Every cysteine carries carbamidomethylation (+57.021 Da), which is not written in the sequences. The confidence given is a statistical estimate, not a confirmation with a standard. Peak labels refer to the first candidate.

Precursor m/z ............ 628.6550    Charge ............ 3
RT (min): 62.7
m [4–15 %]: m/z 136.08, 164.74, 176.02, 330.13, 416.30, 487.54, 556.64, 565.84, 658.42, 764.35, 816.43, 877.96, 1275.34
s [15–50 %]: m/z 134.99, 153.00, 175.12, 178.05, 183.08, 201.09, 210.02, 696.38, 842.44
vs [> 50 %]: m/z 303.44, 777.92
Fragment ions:
y(12)^2	777.92
b(2)-H2O	183.08
y(11)^2	696.38
y(13)^2	842.44
b(2)	201.09
y(1)	175.12
y(5)	658.42
y(14)^2	877.96
immonium Y	136.08
y(3)	416.30
b(3)	330.13
Hits: {"[Acetyl]-SAEYFDRLSDIEIKR": "99%"}
Modifications: acetylation on the N-terminus
Elemental formula: C83H130N22O28
Mass error: +0.4 ppm
Share of listed intensity explained: 53%
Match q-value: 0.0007
Source protein: LEM domain-containing protein (Dvir\GJ19700, B4MCI7)
Protein positions: 2-16
Taxon: Drosophila virilis
Precursor neutral mass: 1882.943 Da
Order not fixed by the main ion series: F5-D10, I11-E12, I13-K14

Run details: Species sampled: Drosophila virilis. FLAG pull-down; on-bead trypsin digestion, reduction, alkylation, desalting; Ultimate 3000 nanoLC, 15 cm ReproSil C18-AQ column, 50-min acetonitrile gradient; Q Exactive HF, data-dependent top-10 acquisition, label-free. Conditions of this sample: treatment: FLAG pull-down of MSL2vir-FLAG; extract: anti-FLAG affinity purification, on-bead tryptic digest. For digestion, trypsin was used. These are HCD spectra acquired on Q Exactive HF.